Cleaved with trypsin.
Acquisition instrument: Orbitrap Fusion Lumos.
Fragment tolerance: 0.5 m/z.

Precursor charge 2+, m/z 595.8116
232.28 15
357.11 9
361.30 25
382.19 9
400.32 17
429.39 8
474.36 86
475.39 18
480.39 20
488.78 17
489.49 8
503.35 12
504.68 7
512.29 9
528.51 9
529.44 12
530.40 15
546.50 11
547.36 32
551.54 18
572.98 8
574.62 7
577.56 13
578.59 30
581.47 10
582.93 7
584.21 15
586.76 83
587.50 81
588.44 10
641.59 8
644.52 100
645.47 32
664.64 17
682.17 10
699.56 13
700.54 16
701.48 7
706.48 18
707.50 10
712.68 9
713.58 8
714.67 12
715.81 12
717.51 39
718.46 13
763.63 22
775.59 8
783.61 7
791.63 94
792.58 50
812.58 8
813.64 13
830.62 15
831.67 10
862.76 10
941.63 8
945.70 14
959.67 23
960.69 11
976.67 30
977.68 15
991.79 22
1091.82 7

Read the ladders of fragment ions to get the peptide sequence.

For precursor m/z 595.8116 and charge 2+: neutral mass 1189.609 Da.

The y ions, taken from the C-terminus, build up from water plus a proton (19.018):
y2 232.28: +213.26 = a gap that could be G + R, or N + V
y3 361.30: +129.02 = E
y4 474.36: +113.06 = L/I
y5 587.50: +113.14 = L/I
y6 644.52: +57.02 = G
y7 791.63: +147.11 = F
y9 976.67: +185.04 = a gap that could be A + N, or G + K/Q
y10 1091.82: +115.15 = D
Remainder from the last y ion to MH+: 98.80 = V

b-ion series, N-terminus onward, starting at 1.007 (a proton):
b 400.32: +399.31 = an unresolved gap
b 547.36: +147.04 = F
b 717.51: +170.15 = a gap that could be A + V, or G + L/I
b 830.62: +113.11 = L/I
Remaining mass between the last b ion and MH+ - H2O: 341.99 = a gap that could be R + W

Result: VD(185.04 Da)FGLLE(213.26 Da), incomplete where a mass is shown. Leu and Ile weigh the same, so both are written L.

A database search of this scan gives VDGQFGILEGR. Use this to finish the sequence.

185.04 Da is GQ, whose residues add up to 185.080.
213.26 Da is GR, whose residues add up to 213.123.
Calculated mass 1189.609 Da; observed 1189.609 Da.

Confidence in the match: firm
Annotated peaks: 644.52 (y6), 791.63 (y7), 474.36 (y4), 586.76 (prec-H2O 2+), 587.50 (y5), 792.58 (y7 isotope), 717.51 (b7), 547.36 (b5), 645.47 (y6 isotope), 976.67 (y9), 361.30 (y3), 959.67 (b9 or y9-NH3), 475.39 (y4 isotope), 400.32 (b4), 700.54 (b7-NH3), 977.68 (y9 isotope), 232.28 (y2), 830.62 (b8), 530.40 (b5-NH3), 699.56 (b7-H2O), 718.46 (b7 isotope), 813.64 (b8-NH3), 529.44 (b5-H2O), 546.50 (y10 2+), 588.44 (y5 isotope), 941.63 (b9-H2O), 812.58 (b8-H2O), 1091.82 (y10), 701.48 (b7-NH3 isotope)